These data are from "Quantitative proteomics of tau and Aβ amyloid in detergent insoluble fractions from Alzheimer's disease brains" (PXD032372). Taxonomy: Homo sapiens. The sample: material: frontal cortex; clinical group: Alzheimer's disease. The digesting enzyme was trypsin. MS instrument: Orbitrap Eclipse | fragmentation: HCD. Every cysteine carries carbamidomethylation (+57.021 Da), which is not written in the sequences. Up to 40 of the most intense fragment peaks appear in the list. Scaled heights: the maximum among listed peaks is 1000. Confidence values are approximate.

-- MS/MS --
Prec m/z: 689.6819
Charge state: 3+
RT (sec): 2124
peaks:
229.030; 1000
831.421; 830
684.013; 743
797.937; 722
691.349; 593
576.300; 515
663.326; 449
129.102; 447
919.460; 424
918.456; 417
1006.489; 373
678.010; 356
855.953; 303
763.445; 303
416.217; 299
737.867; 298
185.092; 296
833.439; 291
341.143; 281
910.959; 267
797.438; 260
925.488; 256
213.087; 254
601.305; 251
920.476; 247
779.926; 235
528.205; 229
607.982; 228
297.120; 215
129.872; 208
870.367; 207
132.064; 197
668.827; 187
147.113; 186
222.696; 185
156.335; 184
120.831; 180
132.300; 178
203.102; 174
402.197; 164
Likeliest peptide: ETQDPLKLHSSPASPSSASK
Probability correct: 0.90
Not ruled out: none
Modifications: none
Mass error: -2.0 ppm
Protein match: Protein bassoon (BSN, Q9UPA5)
Species: Homo sapiens
Observed mass: 2066.024 Da
Order taken from the database: E1-D4, P5-L8, H9-S10, P12-A13, P15-S19
Fragment assignments: 831.42: y9; 684.01: p-NH3+++; 576.30: y6; 663.33: y7; 129.10: y1-H2O; 919.46: y10 isotope; 918.46: y10; 416.22: y9++; 737.87: b14-NH3++; 341.14: b3-H2O; 797.44: y16++; 925.49: b8; 213.09: b2-H2O; 147.11: y1; 203.10: a2